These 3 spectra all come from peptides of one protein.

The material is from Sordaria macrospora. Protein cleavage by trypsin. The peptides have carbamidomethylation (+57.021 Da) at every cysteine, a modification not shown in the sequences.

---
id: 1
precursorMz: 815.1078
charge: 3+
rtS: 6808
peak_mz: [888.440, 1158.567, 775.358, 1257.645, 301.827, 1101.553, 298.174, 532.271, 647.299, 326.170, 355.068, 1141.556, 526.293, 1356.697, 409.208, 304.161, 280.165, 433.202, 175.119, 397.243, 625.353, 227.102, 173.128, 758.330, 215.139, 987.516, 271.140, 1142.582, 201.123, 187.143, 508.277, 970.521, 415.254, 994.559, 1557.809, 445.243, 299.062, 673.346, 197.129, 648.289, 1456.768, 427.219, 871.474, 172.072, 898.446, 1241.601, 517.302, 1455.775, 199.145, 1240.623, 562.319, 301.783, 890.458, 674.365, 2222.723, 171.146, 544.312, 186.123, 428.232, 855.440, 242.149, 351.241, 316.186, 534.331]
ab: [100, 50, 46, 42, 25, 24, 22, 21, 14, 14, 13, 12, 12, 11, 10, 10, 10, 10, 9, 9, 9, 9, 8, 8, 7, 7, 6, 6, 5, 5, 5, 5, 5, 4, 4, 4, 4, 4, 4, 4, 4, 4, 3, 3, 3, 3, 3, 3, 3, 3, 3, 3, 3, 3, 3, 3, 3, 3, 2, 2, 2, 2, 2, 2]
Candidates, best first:
#1 LTTVFPEVTVVVGNVIQDVEER	0.99
Peak identities:
- 172.07: int. GN
- 173.13: int. TV-CO
- 175.12: y1
- 187.14: a2
- 197.13: b2-H2O
- 199.15: int. VV
- 201.12: int. TV
- 215.14: b2
- 227.10: int. PE
- 242.15: int. IQ
- 271.14: int. VGN
- 298.17: b3-H2O
- 304.16: y2
- 316.19: b3
- 326.17: int. PEV
- 397.24: b4-H2O
- 415.25: b4
- 427.22: int. PEVT
- 433.20: y3
- 445.24: int. TVFP
- 532.27: y4
- 534.33: a5
- 544.31: b5-H2O
- 562.32: b5
- 625.35: int. PEVTVV
- 647.30: y5
- 758.33: y6-NH3
- 775.36: y6
- 888.44: y7
- 970.52: b9-H2O
- 987.52: y8
- 1101.55: y9
- 1141.56: y10-NH3
- 1158.57: y10
- 1240.62: y11-NH3
- 1257.65: y11
- 1356.70: y12
- 1455.78: y13
- 1456.77: y13 13C

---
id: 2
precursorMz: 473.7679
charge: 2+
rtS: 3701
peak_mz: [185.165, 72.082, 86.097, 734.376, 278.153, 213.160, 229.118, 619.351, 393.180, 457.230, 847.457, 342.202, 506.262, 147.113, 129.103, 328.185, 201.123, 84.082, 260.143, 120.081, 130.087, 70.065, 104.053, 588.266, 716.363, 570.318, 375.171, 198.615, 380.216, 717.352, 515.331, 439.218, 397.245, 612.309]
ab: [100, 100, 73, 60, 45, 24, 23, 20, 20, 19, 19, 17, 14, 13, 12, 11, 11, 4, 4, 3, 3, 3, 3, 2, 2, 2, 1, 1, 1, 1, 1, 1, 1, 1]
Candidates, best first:
#1 VLDLLDMK	0.99
Peak identities:
- 72.08: immonium V
- 84.08: immonium K-NH3
- 86.10: immonium L/I
- 104.05: immonium M
- 129.10: y1-H2O
- 130.09: y1-NH3
- 147.11: y1
- 185.17: a2
- 201.12: int. LD-CO
- 213.16: b2
- 229.12: int. LD
- 260.14: y2-H2O
- 278.15: y2
- 328.19: b3
- 342.20: int. LDL
- 375.17: y3-H2O
- 393.18: y3
- 457.23: int. DLLD
- 506.26: y4
- 619.35: y5
- 716.36: y6-H2O
- 717.35: y6-NH3
- 734.38: y6
- 847.46: y7

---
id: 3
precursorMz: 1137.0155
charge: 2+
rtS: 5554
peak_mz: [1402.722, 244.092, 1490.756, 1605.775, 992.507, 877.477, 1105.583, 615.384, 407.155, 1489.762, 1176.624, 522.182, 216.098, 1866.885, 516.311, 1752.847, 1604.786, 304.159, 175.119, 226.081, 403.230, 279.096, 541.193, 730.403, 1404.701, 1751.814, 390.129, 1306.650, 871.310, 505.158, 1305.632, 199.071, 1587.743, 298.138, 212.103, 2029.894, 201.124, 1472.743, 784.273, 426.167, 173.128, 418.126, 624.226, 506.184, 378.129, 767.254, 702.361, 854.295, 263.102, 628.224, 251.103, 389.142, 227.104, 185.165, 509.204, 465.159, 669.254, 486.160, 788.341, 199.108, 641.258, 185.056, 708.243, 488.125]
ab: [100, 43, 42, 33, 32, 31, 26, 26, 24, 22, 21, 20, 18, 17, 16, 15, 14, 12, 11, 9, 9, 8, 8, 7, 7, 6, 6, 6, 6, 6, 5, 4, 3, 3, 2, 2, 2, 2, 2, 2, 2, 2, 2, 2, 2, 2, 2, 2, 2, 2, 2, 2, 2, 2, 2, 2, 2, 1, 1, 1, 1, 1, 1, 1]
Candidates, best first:
#1 NEYDFDSPEALDFDVLVER	0.99
Peak identities:
- 175.12: y1
- 199.11: int. PE-CO
- 216.10: a2
- 226.08: b2-H2O
- 227.10: int. PE
- 244.09: b2
- 251.10: int. YD-CO
- 263.10: int. DF
- 279.10: int. YD
- 298.14: int. PEA
- 304.16: y2
- 378.13: int. DFD
- 389.14: b3-H2O
- 390.13: b3-NH3
- 403.23: y3
- 407.16: b3
- 426.17: int. YDF
- 465.16: int. DFDS
- 505.16: b4-NH3
- 516.31: y4
- 522.18: b4
- 541.19: int. YDFD
- 615.38: y5
- 641.26: a5
- 669.25: b5
- 730.40: y6
- 767.25: b6-NH3
- 784.27: b6
- 854.30: b7-NH3
- 871.31: b7
- 877.48: y7
- 992.51: y8
- 1105.58: y9
- 1176.62: y10
- 1402.72: y12
- 1472.74: y13-NH3
- 1489.76: y13
- 1587.74: y14-NH3
- 1604.79: y14
- 1751.81: y15
- 1866.89: y16

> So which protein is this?
Uridine kinase (SMACR_07177, A0A8S8ZQK3).

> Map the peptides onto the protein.
NEYDFDSPEALDFDVLVER (109-127), VLDLLDMK (175-182), LTTVFPEVTVVVGNVIQDVEER (456-477).

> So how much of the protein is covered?
49 of 486 residues (10%).